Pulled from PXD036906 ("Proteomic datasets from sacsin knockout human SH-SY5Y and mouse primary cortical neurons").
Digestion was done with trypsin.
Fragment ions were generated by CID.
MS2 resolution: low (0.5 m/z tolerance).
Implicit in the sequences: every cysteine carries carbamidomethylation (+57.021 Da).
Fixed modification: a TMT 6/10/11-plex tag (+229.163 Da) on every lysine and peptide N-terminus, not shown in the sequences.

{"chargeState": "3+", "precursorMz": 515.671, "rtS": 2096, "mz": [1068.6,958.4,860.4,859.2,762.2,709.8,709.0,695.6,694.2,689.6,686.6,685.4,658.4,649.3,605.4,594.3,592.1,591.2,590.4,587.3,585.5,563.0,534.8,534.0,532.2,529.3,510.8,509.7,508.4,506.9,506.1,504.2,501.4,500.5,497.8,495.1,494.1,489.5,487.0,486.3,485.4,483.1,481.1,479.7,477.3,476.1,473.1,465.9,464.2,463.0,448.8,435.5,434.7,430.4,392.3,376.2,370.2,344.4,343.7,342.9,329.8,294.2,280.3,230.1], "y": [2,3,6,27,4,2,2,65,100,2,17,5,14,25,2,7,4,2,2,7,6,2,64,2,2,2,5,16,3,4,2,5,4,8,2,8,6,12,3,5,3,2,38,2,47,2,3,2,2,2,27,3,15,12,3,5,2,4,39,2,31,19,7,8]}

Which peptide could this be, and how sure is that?
KVPLGDTK
ID confidence: 99%

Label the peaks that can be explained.
mz,ion
294.2,b1++
343.7,b2++
376.2,y1
392.3,b3++
430.4,y6++
448.8,b4++
477.3,y2 or b5++
479.7,y7++
509.7,p-H2O+++
534.8,b6++
585.5,b7++
587.3,b1
592.1,y3
649.3,y4
658.4,a2
686.6,b2
762.2,y5
859.2,y6
860.4,y6 iso1
958.4,y7
1068.6,b6

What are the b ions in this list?
b1, b2, b3, b4, b6 and b7.

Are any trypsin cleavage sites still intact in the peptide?
The peptide has 1, after K1.

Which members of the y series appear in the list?
y1, y3, y4, y5, y6 and y7.